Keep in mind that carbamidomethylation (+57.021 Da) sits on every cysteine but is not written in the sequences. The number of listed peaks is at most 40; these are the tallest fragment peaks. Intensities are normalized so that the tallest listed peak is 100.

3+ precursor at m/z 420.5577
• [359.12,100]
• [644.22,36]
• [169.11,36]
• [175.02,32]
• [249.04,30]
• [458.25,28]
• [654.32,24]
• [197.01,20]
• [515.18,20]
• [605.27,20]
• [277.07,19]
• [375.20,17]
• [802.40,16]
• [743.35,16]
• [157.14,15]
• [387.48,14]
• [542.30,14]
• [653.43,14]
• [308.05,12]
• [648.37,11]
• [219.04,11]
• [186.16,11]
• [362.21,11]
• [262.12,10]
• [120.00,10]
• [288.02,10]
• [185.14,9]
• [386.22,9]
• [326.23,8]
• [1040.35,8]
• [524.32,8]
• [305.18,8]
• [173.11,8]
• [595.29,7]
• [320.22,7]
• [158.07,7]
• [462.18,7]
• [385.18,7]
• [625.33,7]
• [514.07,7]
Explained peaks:
y_1 175.02
y_2 262.12
y_3 359.12
y_4 458.25
y_5 605.27
b_2 277.07
b_4 542.30
b_6 802.40
y_1-H2O 157.14
b_4-H2O 524.32
a_2 249.04
imm F 120.00
Suggested sequence: FEQHIFVPSR
Confidence: very strong, 99%
Mods: none
Formula: C59H86N16O15
Calculated monoisotopic mass: 1258.6459 Da
Backbone bonds with an ion: 7 of 9
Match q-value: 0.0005

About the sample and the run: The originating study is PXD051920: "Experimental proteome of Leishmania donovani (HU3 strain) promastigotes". In terms of species, the sample is from Leishmania donovani. Sample conditions: strain: HU3; material: promastigote cells; time: mid-logarithmic growth phase; medium: RPMI with 10% fetal bovine serum and hemin. Protein digestion was performed with trypsin. Instrument: LTQ Orbitrap Velos. Fragment m/z values are accurate only to about 0.5.